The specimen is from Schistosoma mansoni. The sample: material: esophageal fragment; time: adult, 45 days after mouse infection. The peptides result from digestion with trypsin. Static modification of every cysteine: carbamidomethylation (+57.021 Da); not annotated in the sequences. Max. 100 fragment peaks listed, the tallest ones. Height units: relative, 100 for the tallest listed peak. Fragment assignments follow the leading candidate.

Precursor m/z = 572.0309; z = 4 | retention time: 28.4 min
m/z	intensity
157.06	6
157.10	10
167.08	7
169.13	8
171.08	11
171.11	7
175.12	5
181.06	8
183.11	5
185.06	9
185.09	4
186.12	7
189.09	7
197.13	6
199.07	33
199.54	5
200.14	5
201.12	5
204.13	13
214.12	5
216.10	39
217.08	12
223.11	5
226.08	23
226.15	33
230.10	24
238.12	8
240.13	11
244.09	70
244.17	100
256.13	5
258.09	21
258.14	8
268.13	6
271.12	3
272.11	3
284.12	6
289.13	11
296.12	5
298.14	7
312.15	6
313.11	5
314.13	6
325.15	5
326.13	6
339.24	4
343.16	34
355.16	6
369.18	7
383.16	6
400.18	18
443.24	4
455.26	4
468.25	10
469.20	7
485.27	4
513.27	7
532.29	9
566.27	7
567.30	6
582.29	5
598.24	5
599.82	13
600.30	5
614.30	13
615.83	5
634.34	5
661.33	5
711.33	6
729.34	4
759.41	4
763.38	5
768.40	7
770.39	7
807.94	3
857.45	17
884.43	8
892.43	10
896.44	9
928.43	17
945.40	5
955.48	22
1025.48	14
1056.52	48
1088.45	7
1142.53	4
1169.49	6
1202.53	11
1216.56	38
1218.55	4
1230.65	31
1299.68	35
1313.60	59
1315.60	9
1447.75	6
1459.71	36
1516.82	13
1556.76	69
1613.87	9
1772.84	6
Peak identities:
244.17 → y2+
532.29 → y4+
661.33 → y5+
857.45 → y7+
599.82 → y10++
1299.68 → y11+
1459.71 → y12+
1556.76 → y13+
1772.84 → y15+
244.09 → b2+
343.16 → b3+
400.18 → b4+
513.27 → b5+
600.30 → b6+
729.34 → b7+
226.15 → y2-H2O+
226.08 → b2-H2O+
325.15 → b3-H2O+
326.13 → b3-NH3+
383.16 → b4-NH3+
582.29 → b6-H2O+
711.33 → b7-H2O+
216.10 → a2+
485.27 → a5+
240.13 → int GLS-H2O
258.14 → int GLS
296.12 → int SEP-H2O
314.13 → int SEP
443.24 → int TANR
614.30 → int PVECK
Shortlist:
#1 NEVGLSEPCTANRPVECKPK 99%
Formula: C94H157N29O33S2; Theoretical neutral mass: 2284.0940 Da; Bond coverage: 13 of 19; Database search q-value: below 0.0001; Observed mass: 2284.094 Da; Order not shown by the fragments: N1-E2, A11-R13, P14-V15, C17-K18, P19-K20